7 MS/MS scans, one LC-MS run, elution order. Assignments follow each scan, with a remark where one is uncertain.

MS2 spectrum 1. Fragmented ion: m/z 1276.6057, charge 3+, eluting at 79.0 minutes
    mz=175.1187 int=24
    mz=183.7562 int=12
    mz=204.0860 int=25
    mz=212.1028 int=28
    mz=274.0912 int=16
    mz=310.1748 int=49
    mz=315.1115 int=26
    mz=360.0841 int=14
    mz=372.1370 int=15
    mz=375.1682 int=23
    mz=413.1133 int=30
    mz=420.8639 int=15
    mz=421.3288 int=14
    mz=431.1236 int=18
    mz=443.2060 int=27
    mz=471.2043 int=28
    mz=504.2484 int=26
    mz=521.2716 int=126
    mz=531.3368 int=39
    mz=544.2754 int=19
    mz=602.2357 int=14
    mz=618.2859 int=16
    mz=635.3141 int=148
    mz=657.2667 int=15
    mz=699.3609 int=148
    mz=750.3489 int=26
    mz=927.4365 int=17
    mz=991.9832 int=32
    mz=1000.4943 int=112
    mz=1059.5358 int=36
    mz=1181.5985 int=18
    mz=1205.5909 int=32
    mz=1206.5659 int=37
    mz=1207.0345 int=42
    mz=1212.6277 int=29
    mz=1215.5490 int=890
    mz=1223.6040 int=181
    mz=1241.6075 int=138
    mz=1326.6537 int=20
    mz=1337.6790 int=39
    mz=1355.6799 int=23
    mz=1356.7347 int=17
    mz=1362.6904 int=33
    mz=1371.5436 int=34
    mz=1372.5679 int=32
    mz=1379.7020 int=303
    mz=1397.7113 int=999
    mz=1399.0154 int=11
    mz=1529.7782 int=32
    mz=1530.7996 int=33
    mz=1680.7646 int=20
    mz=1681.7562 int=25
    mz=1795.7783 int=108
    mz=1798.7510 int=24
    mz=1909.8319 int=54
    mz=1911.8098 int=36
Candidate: no peptide assigned
Observed mass: 3826.795 Da

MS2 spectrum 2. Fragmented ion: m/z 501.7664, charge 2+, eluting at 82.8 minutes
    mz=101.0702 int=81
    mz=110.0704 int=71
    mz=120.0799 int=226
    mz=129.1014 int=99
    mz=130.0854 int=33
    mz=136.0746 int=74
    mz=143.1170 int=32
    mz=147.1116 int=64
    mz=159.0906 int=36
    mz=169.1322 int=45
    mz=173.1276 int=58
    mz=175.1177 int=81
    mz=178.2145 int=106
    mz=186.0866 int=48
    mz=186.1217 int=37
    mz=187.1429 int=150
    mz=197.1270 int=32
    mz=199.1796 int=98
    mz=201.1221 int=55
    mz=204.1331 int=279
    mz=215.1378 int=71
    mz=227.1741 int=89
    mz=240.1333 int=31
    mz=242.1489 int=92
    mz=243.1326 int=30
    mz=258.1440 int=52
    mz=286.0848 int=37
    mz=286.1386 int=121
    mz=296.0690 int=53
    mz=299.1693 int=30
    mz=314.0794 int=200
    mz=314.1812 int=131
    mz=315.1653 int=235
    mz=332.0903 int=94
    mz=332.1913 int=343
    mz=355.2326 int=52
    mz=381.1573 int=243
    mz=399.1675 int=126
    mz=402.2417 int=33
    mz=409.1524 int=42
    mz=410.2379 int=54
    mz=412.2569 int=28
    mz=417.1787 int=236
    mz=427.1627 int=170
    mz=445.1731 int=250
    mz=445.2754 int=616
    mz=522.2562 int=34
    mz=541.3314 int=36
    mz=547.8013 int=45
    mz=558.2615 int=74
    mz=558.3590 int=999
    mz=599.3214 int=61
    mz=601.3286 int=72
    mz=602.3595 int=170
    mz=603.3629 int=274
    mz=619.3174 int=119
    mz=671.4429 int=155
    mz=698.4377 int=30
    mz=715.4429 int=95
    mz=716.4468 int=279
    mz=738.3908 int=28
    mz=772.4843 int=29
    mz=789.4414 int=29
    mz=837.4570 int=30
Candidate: C[Pyro-carbamidomethyl]STILLQGK
Conf.: 75%
Competing matches: none of these (25%)
Observed mass: 1001.518 Da
Fragment annotation:
    mz=101.0702 int=81 Q immonium
    mz=110.0704 int=71 none
    mz=120.0799 int=226 none
    mz=129.1014 int=99 y1-H2O
    mz=130.0854 int=33 y1-NH3
    mz=136.0746 int=74 none
    mz=143.1170 int=32 none
    mz=147.1116 int=64 y1
    mz=159.0906 int=36 none
    mz=169.1322 int=45 none
    mz=173.1276 int=58 none
    mz=175.1177 int=81 none
    mz=178.2145 int=106 none
    mz=186.0866 int=48 int. QG
    mz=186.1217 int=37 y2-H2O
    mz=187.1429 int=150 int. TI-CO
    mz=197.1270 int=32 int. TI-H2O
    mz=199.1796 int=98 int. IL-CO
    mz=201.1221 int=55 none
    mz=204.1331 int=279 y2
    mz=215.1378 int=71 int. TI
    mz=227.1741 int=89 int. IL
    mz=240.1333 int=31 none
    mz=242.1489 int=92 int. LQ
    mz=243.1326 int=30 none
    mz=258.1440 int=52 none
    mz=286.0848 int=37 none
    mz=286.1386 int=121 none
    mz=296.0690 int=53 none
    mz=299.1693 int=30 int. LQG
    mz=314.0794 int=200 b3-H2O
    mz=314.1812 int=131 y3-H2O
    mz=315.1653 int=235 y3-NH3
    mz=332.0903 int=94 b3
    mz=332.1913 int=343 y3
    mz=355.2326 int=52 int. LLQ
    mz=381.1573 int=243 none
    mz=399.1675 int=126 none
    mz=402.2417 int=33 none
    mz=409.1524 int=42 none
    mz=410.2379 int=54 none
    mz=412.2569 int=28 int. LLQG
    mz=417.1787 int=236 a4
    mz=427.1627 int=170 b4-H2O
    mz=445.1731 int=250 b4
    mz=445.2754 int=616 y4
    mz=522.2562 int=34 none
    mz=541.3314 int=36 y5-NH3
    mz=547.8013 int=45 none
    mz=558.2615 int=74 b5
    mz=558.3590 int=999 y5
    mz=599.3214 int=61 none
    mz=601.3286 int=72 none
    mz=602.3595 int=170 none
    mz=603.3629 int=274 none
    mz=619.3174 int=119 none
    mz=671.4429 int=155 y6
    mz=698.4377 int=30 none
    mz=715.4429 int=95 none
    mz=716.4468 int=279 none
    mz=738.3908 int=28 none
    mz=772.4843 int=29 y7
    mz=789.4414 int=29 none
    mz=837.4570 int=30 none

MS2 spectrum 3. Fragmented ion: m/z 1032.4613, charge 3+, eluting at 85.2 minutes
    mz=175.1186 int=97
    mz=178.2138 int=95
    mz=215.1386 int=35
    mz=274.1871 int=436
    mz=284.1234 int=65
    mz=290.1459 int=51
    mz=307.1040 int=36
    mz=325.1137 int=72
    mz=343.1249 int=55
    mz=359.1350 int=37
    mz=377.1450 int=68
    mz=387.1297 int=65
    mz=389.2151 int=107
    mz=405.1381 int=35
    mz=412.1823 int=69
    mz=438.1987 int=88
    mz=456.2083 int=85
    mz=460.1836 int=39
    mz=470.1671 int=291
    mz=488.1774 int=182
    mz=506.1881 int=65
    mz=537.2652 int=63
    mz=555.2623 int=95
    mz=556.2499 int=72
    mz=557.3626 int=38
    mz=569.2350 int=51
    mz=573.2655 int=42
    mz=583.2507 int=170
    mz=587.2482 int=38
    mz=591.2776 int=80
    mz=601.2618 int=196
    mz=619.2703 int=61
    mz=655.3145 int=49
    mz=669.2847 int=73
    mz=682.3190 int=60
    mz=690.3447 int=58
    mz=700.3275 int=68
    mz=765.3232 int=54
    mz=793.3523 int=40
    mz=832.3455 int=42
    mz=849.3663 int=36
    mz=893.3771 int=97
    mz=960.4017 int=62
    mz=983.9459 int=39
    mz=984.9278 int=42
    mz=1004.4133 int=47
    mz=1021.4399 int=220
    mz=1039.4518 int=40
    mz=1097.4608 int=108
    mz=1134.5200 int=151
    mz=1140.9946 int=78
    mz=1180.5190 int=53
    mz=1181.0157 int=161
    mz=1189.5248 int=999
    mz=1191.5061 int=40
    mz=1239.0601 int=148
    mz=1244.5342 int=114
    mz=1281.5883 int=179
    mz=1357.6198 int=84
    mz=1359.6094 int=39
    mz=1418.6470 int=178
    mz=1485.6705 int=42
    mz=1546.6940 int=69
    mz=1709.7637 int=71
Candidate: YD[Dehydrated]GSTIVPGEQGAEYQHFIQQC[Carbamidomethyl]TDDVR
Conf.: 65%
Competing matches: YDGS[Dehydrated]TIVPGEQGAEYQHFIQQC[Carbamidomethyl]TDDVR (15%); none of these (20%)
From protein: Coactosin-like protein (COTL1, Q14019)
Position in protein: 31-57
Observed mass: 3094.362 Da
Fragment annotation (top candidate):
    mz=175.1186 int=97 y1
    mz=178.2138 int=95 none
    mz=215.1386 int=35 int. TI
    mz=274.1871 int=436 y2
    mz=284.1234 int=65 int. PGE
    mz=290.1459 int=51 none
    mz=307.1040 int=36 none
    mz=325.1137 int=72 none
    mz=343.1249 int=55 int. D[Dehydrated]GST
    mz=359.1350 int=37 none
    mz=377.1450 int=68 a4
    mz=387.1297 int=65 b4-H2O
    mz=389.2151 int=107 y3
    mz=405.1381 int=35 b4
    mz=412.1823 int=69 int. PGEQ
    mz=438.1987 int=88 none
    mz=456.2083 int=85 none
    mz=460.1836 int=39 none
    mz=470.1671 int=291 none
    mz=488.1774 int=182 b5-H2O
    mz=506.1881 int=65 b5
    mz=537.2652 int=63 none
    mz=555.2623 int=95 none
    mz=556.2499 int=72 none
    mz=557.3626 int=38 none
    mz=569.2350 int=51 none
    mz=573.2655 int=42 none
    mz=583.2507 int=170 none
    mz=587.2482 int=38 none
    mz=591.2776 int=80 a6
    mz=601.2618 int=196 b6-H2O
    mz=619.2703 int=61 b6
    mz=655.3145 int=49 none
    mz=669.2847 int=73 none
    mz=682.3190 int=60 none
    mz=690.3447 int=58 none
    mz=700.3275 int=68 b7-H2O
    mz=765.3232 int=54 y6
    mz=793.3523 int=40 none
    mz=832.3455 int=42 none
    mz=849.3663 int=36 none
    mz=893.3771 int=97 y7
    mz=960.4017 int=62 none
    mz=983.9459 int=39 y16^2
    mz=984.9278 int=42 none
    mz=1004.4133 int=47 y8-NH3
    mz=1021.4399 int=220 y8
    mz=1039.4518 int=40 y17-NH3^2
    mz=1097.4608 int=108 none
    mz=1134.5200 int=151 y9
    mz=1140.9946 int=78 y19^2
    mz=1180.5190 int=53 y20-H2O^2
    mz=1181.0157 int=161 y20-NH3^2
    mz=1189.5248 int=999 y20^2
    mz=1191.5061 int=40 none
    mz=1239.0601 int=148 y21^2
    mz=1244.5342 int=114 none
    mz=1281.5883 int=179 y10
    mz=1357.6198 int=84 none
    mz=1359.6094 int=39 none
    mz=1418.6470 int=178 y11
    mz=1485.6705 int=42 none
    mz=1546.6940 int=69 y12
    mz=1709.7637 int=71 y13

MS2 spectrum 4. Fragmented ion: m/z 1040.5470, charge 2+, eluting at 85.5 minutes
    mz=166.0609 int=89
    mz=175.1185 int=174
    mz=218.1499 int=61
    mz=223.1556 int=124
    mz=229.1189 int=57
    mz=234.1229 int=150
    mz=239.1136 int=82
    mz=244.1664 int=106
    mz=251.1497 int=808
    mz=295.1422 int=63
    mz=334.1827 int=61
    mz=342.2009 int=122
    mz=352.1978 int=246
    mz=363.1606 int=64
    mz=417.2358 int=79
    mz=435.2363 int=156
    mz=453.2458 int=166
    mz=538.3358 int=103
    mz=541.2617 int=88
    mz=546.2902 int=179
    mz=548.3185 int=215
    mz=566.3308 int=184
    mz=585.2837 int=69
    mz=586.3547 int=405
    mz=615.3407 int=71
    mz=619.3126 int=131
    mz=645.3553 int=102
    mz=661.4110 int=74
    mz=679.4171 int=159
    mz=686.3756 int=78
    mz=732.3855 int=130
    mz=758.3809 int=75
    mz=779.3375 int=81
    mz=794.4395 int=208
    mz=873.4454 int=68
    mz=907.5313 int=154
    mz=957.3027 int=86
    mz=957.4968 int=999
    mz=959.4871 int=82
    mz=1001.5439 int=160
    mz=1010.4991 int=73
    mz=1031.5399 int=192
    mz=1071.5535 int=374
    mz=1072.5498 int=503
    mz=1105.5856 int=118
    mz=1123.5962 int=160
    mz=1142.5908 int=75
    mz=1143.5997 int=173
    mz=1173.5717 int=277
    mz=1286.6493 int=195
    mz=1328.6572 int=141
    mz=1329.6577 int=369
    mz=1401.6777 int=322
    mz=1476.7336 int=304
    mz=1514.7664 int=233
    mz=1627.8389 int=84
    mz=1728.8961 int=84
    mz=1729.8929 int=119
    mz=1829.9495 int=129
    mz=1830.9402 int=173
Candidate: LHTTLLDITDPQSVQ[Deamidated]QAAK
Conf.: 55%
Competing matches: LHTTLLDITDPQSVQQ[Deamidated]AAK (40%)
From protein: Retinol dehydrogenase 5 (RDH5, Q92781)
Position in protein: 76-94
Observed mass: 2079.079 Da
Fragment annotation (top candidate):
    mz=166.0609 int=89 none
    mz=175.1185 int=174 none
    mz=218.1499 int=61 y2
    mz=223.1556 int=124 a2
    mz=229.1189 int=57 int. LD
    mz=234.1229 int=150 none
    mz=239.1136 int=82 int. HT
    mz=244.1664 int=106 none
    mz=251.1497 int=808 b2
    mz=295.1422 int=63 none
    mz=334.1827 int=61 b3-H2O
    mz=342.2009 int=122 int. LLD
    mz=352.1978 int=246 b3
    mz=363.1606 int=64 none
    mz=417.2358 int=79 none
    mz=435.2363 int=156 b4-H2O
    mz=453.2458 int=166 b4
    mz=538.3358 int=103 a5
    mz=541.2617 int=88 int. PQSVQ[Deamidated]
    mz=546.2902 int=179 y5
    mz=548.3185 int=215 b5-H2O
    mz=566.3308 int=184 b5
    mz=585.2837 int=69 none
    mz=586.3547 int=405 none
    mz=615.3407 int=71 none
    mz=619.3126 int=131 none
    mz=645.3553 int=102 y6
    mz=661.4110 int=74 b6-H2O
    mz=679.4171 int=159 b6
    mz=686.3756 int=78 none
    mz=732.3855 int=130 y7
    mz=758.3809 int=75 none
    mz=779.3375 int=81 none
    mz=794.4395 int=208 b7
    mz=873.4454 int=68 none
    mz=907.5313 int=154 b8
    mz=957.3027 int=86 none
    mz=957.4968 int=999 y9
    mz=959.4871 int=82 none
    mz=1001.5439 int=160 none
    mz=1010.4991 int=73 none
    mz=1031.5399 int=192 p-H2O^2
    mz=1071.5535 int=374 none
    mz=1072.5498 int=503 none
    mz=1105.5856 int=118 b10-H2O
    mz=1123.5962 int=160 b10
    mz=1142.5908 int=75 none
    mz=1143.5997 int=173 none
    mz=1173.5717 int=277 y11
    mz=1286.6493 int=195 y12
    mz=1328.6572 int=141 none
    mz=1329.6577 int=369 none
    mz=1401.6777 int=322 y13
    mz=1476.7336 int=304 none
    mz=1514.7664 int=233 y14
    mz=1627.8389 int=84 y15
    mz=1728.8961 int=84 y16
    mz=1729.8929 int=119 y16+i
    mz=1829.9495 int=129 y17
    mz=1830.9402 int=173 y17+i

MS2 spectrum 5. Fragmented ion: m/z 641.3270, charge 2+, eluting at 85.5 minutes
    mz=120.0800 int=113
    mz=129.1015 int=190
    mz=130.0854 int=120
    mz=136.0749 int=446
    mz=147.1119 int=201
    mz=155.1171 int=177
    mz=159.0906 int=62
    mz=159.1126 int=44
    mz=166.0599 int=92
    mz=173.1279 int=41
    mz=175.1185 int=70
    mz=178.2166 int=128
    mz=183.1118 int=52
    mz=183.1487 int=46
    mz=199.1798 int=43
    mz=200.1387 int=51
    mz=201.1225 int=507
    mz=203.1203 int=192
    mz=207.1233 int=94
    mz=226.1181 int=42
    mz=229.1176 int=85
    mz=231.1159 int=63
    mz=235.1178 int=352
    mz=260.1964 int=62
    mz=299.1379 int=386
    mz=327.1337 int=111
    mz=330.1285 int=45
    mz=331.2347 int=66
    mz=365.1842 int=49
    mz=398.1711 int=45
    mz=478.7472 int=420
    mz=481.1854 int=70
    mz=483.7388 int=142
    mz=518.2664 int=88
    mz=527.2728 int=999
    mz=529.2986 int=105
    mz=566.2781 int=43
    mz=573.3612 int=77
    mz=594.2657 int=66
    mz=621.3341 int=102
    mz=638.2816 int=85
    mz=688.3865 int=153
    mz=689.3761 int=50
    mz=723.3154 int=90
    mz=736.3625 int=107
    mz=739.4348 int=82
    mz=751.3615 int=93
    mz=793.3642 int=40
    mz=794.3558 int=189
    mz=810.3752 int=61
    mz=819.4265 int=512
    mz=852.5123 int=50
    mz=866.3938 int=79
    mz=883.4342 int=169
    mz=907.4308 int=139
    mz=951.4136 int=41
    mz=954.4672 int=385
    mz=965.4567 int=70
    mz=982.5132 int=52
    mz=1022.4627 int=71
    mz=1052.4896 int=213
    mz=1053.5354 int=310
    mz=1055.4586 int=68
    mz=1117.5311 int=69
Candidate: DIPHMDIEALK
Conf.: 99%
Error: -3.1 ppm
Backbone bonds with an ion: 8 of 10
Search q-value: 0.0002
From protein: Large ribosomal subunit protein uL1 (RPL10A, P62906)
Position in protein: 81-91
Observed mass: 1280.639 Da
Residues the ladder does not order: D1-I2, I7-E8
Fragment annotation:
    mz=120.0800 int=113 none
    mz=129.1015 int=190 y1-H2O
    mz=130.0854 int=120 y1-NH3
    mz=136.0749 int=446 none
    mz=147.1119 int=201 y1
    mz=155.1171 int=177 none
    mz=159.0906 int=62 none
    mz=159.1126 int=44 none
    mz=166.0599 int=92 none
    mz=173.1279 int=41 none
    mz=175.1185 int=70 none
    mz=178.2166 int=128 none
    mz=183.1118 int=52 none
    mz=183.1487 int=46 none
    mz=199.1798 int=43 none
    mz=200.1387 int=51 none
    mz=201.1225 int=507 a2
    mz=203.1203 int=192 none
    mz=207.1233 int=94 int. PH-CO
    mz=226.1181 int=42 none
    mz=229.1176 int=85 b2
    mz=231.1159 int=63 none
    mz=235.1178 int=352 int. PH
    mz=260.1964 int=62 y2
    mz=299.1379 int=386 none
    mz=327.1337 int=111 none
    mz=330.1285 int=45 none
    mz=331.2347 int=66 y3
    mz=365.1842 int=49 none
    mz=398.1711 int=45 none
    mz=478.7472 int=420 y8^2
    mz=481.1854 int=70 int. PHMD
    mz=483.7388 int=142 none
    mz=518.2664 int=88 y9-H2O^2
    mz=527.2728 int=999 y9^2
    mz=529.2986 int=105 none
    mz=566.2781 int=43 a5
    mz=573.3612 int=77 y5
    mz=594.2657 int=66 b5
    mz=621.3341 int=102 none
    mz=638.2816 int=85 none
    mz=688.3865 int=153 y6
    mz=689.3761 int=50 none
    mz=723.3154 int=90 int. PHMDIE
    mz=736.3625 int=107 none
    mz=739.4348 int=82 none
    mz=751.3615 int=93 none
    mz=793.3642 int=40 none
    mz=794.3558 int=189 none
    mz=810.3752 int=61 none
    mz=819.4265 int=512 y7
    mz=852.5123 int=50 none
    mz=866.3938 int=79 none
    mz=883.4342 int=169 none
    mz=907.4308 int=139 none
    mz=951.4136 int=41 b8
    mz=954.4672 int=385 none
    mz=965.4567 int=70 none
    mz=982.5132 int=52 none
    mz=1022.4627 int=71 b9
    mz=1052.4896 int=213 none
    mz=1053.5354 int=310 y9
    mz=1055.4586 int=68 none
    mz=1117.5311 int=69 b10-H2O

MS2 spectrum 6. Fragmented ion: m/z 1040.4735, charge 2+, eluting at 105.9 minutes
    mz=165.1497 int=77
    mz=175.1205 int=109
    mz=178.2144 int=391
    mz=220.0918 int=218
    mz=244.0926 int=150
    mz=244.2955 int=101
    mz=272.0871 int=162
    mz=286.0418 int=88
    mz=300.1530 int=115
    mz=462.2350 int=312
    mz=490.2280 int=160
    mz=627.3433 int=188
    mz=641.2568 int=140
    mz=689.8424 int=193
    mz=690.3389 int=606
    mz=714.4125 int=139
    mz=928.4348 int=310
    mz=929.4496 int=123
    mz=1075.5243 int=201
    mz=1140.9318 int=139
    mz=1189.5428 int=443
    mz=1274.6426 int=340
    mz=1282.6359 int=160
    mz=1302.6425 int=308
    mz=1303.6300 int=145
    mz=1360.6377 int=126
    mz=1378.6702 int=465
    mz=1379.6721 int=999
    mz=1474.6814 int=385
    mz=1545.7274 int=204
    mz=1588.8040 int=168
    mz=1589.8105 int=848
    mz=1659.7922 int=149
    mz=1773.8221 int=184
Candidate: RLLEDGEDFNLGDALDSSN
Conf.: 99%
Error: -3.3 ppm
Backbone bonds with an ion: 8 of 18
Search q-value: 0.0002
From protein: Keratin, type I cytoskeletal 18 (KRT18, P05783)
Position in protein: 382-400
Observed mass: 2078.932 Da
Residues the ladder does not order: R1-D5, G6-D8, F9-N10, G12-D13, L15-D16, S18-N19
Fragment annotation:
    mz=165.1497 int=77 none
    mz=175.1205 int=109 none
    mz=178.2144 int=391 none
    mz=220.0918 int=218 y2
    mz=244.0926 int=150 int. GDA
    mz=244.2955 int=101 none
    mz=272.0871 int=162 none
    mz=286.0418 int=88 none
    mz=300.1530 int=115 int. DAL
    mz=462.2350 int=312 none
    mz=490.2280 int=160 int. DFNL
    mz=627.3433 int=188 b5
    mz=641.2568 int=140 none
    mz=689.8424 int=193 none
    mz=690.3389 int=606 none
    mz=714.4125 int=139 none
    mz=928.4348 int=310 b8
    mz=929.4496 int=123 none
    mz=1075.5243 int=201 none
    mz=1140.9318 int=139 none
    mz=1189.5428 int=443 b10
    mz=1274.6426 int=340 a11
    mz=1282.6359 int=160 none
    mz=1302.6425 int=308 b11
    mz=1303.6300 int=145 none
    mz=1360.6377 int=126 none
    mz=1378.6702 int=465 none
    mz=1379.6721 int=999 none
    mz=1474.6814 int=385 b13
    mz=1545.7274 int=204 b14
    mz=1588.8040 int=168 none
    mz=1589.8105 int=848 none
    mz=1659.7922 int=149 none
    mz=1773.8221 int=184 b16

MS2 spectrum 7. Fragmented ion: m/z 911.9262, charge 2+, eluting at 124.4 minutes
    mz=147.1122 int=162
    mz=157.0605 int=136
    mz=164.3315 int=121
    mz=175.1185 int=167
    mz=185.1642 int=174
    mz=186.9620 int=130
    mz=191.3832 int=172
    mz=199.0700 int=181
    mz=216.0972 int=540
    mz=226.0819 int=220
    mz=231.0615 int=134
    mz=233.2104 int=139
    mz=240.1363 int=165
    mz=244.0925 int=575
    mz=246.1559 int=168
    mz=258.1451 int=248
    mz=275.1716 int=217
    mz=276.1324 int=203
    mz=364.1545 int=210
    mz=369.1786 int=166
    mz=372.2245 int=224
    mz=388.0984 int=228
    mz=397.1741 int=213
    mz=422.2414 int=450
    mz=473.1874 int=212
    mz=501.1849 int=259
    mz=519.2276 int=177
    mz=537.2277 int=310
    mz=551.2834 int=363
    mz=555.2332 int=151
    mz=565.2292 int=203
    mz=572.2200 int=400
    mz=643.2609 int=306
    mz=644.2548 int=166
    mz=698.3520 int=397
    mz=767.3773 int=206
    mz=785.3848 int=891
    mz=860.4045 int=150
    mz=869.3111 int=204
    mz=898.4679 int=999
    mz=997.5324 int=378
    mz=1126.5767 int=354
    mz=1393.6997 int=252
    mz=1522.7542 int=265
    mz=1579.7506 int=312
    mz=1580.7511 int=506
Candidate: NEGED[Dehydrated]GLEVLSFEFQK
Conf.: 85%
Competing matches: none of these (15%)
Error: -2.3 ppm
Backbone bonds with an ion: 12 of 15
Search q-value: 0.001
From protein: Endoplasmic reticulum transmembrane helix translocase (ATP13A1, Q9HD20)
Position in protein: 161-176
Observed mass: 1821.838 Da
Residues the ladder does not order: N1-E2, D5-L7
Fragment annotation:
    mz=147.1122 int=162 y1
    mz=157.0605 int=136 none
    mz=164.3315 int=121 none
    mz=175.1185 int=167 none
    mz=185.1642 int=174 none
    mz=186.9620 int=130 none
    mz=191.3832 int=172 none
    mz=199.0700 int=181 none
    mz=216.0972 int=540 a2
    mz=226.0819 int=220 b2-H2O
    mz=231.0615 int=134 none
    mz=233.2104 int=139 none
    mz=240.1363 int=165 none
    mz=244.0925 int=575 b2
    mz=246.1559 int=168 none
    mz=258.1451 int=248 y2-NH3
    mz=275.1716 int=217 y2
    mz=276.1324 int=203 int. FQ
    mz=364.1545 int=210 none
    mz=369.1786 int=166 none
    mz=372.2245 int=224 none
    mz=388.0984 int=228 none
    mz=397.1741 int=213 int. ED[Dehydrated]GL
    mz=422.2414 int=450 y3
    mz=473.1874 int=212 none
    mz=501.1849 int=259 none
    mz=519.2276 int=177 none
    mz=537.2277 int=310 none
    mz=551.2834 int=363 y4
    mz=555.2332 int=151 none
    mz=565.2292 int=203 none
    mz=572.2200 int=400 none
    mz=643.2609 int=306 none
    mz=644.2548 int=166 none
    mz=698.3520 int=397 y5
    mz=767.3773 int=206 y6-H2O
    mz=785.3848 int=891 y6
    mz=860.4045 int=150 none
    mz=869.3111 int=204 none
    mz=898.4679 int=999 y7
    mz=997.5324 int=378 y8
    mz=1126.5767 int=354 y9
    mz=1393.6997 int=252 y12
    mz=1522.7542 int=265 y13
    mz=1579.7506 int=312 y14
    mz=1580.7511 int=506 y14+i

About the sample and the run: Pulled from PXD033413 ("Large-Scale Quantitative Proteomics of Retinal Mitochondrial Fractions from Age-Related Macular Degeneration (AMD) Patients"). Biological source: Homo sapiens. Experimental condition: material: retinal pigment epithelium, organelle-enriched fraction; clinical group: early AMD (Minnesota Grading System stage 2). The peptides result from digestion with trypsin. These spectra were measured on Orbitrap Fusion Lumos.